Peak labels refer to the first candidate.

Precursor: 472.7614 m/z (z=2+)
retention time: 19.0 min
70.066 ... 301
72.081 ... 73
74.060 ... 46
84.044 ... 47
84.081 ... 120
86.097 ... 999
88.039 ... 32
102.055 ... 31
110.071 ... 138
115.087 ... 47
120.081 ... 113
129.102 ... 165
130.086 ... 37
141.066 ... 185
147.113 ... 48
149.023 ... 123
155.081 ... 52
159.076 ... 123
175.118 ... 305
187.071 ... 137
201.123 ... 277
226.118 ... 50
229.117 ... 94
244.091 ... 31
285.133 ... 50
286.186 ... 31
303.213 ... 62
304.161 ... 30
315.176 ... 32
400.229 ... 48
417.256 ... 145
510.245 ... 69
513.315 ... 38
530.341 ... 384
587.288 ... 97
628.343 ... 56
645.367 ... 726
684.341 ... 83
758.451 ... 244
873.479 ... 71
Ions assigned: 175.118 y1 +R, 303.213 y2 +K, 417.256 y3 +N, 530.341 y4 +L, 645.367 y5 +D, 758.451 y6 +I, 873.479 y7 +D, 187.071 b2 +AD, 286.186 y2-NH3, 400.229 y3-NH3, 513.315 y4-NH3, 628.343 y5-NH3, 159.076 a2, 201.123 int(DI-CO), 229.117 int(DI), 84.081 immonium K-NH3, 86.097 immonium L/I, 88.039 immonium D
Top candidate: ADIDLNKR
Chance of being right: 99%
Also possible: none close
Modifications: none
Molecular formula: C39H69N13O14
Mass error: -0.5 ppm
Backbone bonds with an ion: 7 of 7
Observed mass: 943.508 Da
Order not shown by the fragments: none

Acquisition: The sample derives from Schistosoma mansoni. Experimental condition: material: male head; time: adult, 45 days after mouse infection; sex: male. The peptides result from digestion with trypsin.